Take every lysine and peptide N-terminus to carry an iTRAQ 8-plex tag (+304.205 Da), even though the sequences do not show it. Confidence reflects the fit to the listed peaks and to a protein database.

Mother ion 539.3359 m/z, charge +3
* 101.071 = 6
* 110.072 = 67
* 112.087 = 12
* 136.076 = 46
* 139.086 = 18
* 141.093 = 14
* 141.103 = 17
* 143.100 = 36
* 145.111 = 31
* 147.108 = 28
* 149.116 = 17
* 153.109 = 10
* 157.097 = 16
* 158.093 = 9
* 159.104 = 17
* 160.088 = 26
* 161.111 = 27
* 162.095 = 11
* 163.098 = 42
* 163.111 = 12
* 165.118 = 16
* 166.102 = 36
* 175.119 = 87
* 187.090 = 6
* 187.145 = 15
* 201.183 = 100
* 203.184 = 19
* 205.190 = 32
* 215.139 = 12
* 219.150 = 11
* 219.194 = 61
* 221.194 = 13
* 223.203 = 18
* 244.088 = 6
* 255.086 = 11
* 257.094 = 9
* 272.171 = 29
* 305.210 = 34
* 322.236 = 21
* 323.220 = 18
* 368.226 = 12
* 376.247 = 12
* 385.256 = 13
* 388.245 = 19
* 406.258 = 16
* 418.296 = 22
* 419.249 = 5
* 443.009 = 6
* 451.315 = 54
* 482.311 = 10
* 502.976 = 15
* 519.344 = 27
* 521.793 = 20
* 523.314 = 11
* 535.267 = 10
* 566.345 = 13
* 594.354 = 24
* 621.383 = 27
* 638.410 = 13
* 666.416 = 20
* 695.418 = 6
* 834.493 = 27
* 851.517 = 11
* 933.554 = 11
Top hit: TIFVGGVPRPLR (99%)
PTMs: only the fixed ones | Precursor mass error: -1.1 ppm | Bond coverage: 7 of 11 | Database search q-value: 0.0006
Fragment annotation:
* 101.071 = 6 <unassigned>
* 110.072 = 67 <unassigned>
* 112.087 = 12 <imm(R-NH3)>
* 136.076 = 46 <unassigned>
* 139.086 = 18 <unassigned>
* 141.093 = 14 <unassigned>
* 141.103 = 17 <unassigned>
* 143.100 = 36 <unassigned>
* 145.111 = 31 <unassigned>
* 147.108 = 28 <unassigned>
* 149.116 = 17 <unassigned>
* 153.109 = 10 <unassigned>
* 157.097 = 16 <unassigned>
* 158.093 = 9 <y1-NH3>
* 159.104 = 17 <unassigned>
* 160.088 = 26 <unassigned>
* 161.111 = 27 <unassigned>
* 162.095 = 11 <unassigned>
* 163.098 = 42 <unassigned>
* 163.111 = 12 <unassigned>
* 165.118 = 16 <unassigned>
* 166.102 = 36 <unassigned>
* 175.119 = 87 <y1>
* 187.090 = 6 <unassigned>
* 187.145 = 15 <unassigned>
* 201.183 = 100 <unassigned>
* 203.184 = 19 <unassigned>
* 205.190 = 32 <unassigned>
* 215.139 = 12 <unassigned>
* 219.150 = 11 <unassigned>
* 219.194 = 61 <unassigned>
* 221.194 = 13 <unassigned>
* 223.203 = 18 <unassigned>
* 244.088 = 6 <unassigned>
* 255.086 = 11 <unassigned>
* 257.094 = 9 <unassigned>
* 272.171 = 29 <unassigned>
* 305.210 = 34 <tag ion>
* 322.236 = 21 <unassigned>
* 323.220 = 18 <unassigned>
* 368.226 = 12 <y3-NH3>
* 376.247 = 12 <unassigned>
* 385.256 = 13 <y3>
* 388.245 = 19 <unassigned>
* 406.258 = 16 <b1>
* 418.296 = 22 <unassigned>
* 419.249 = 5 <unassigned>
* 443.009 = 6 <unassigned>
* 451.315 = 54 <unassigned>
* 482.311 = 10 <unassigned>
* 502.976 = 15 <unassigned>
* 519.344 = 27 <b2>
* 521.793 = 20 <unassigned>
* 523.314 = 11 <unassigned>
* 535.267 = 10 <unassigned>
* 566.345 = 13 <unassigned>
* 594.354 = 24 <unassigned>
* 621.383 = 27 <y5-NH3>
* 638.410 = 13 <y5>
* 666.416 = 20 <b3>
* 695.418 = 6 <unassigned>
* 834.493 = 27 <y8-NH3>
* 851.517 = 11 <y8>
* 933.554 = 11 <y9-NH3>

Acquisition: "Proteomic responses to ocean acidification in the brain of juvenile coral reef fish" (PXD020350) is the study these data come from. The sample was prepared from Acanthochromis polyacanthus. Sample conditions: material: whole brain; time: juvenile, 5 weeks old; extract: protein, tryptic peptides, SCX fractionated; mixed channels: control and elevated CO2 (short-term, long-term, inter-generational) for sensitive and tolerant parental phenotypes. The peptides come from proteins digested with trypsin. Run on Q Exactive HF.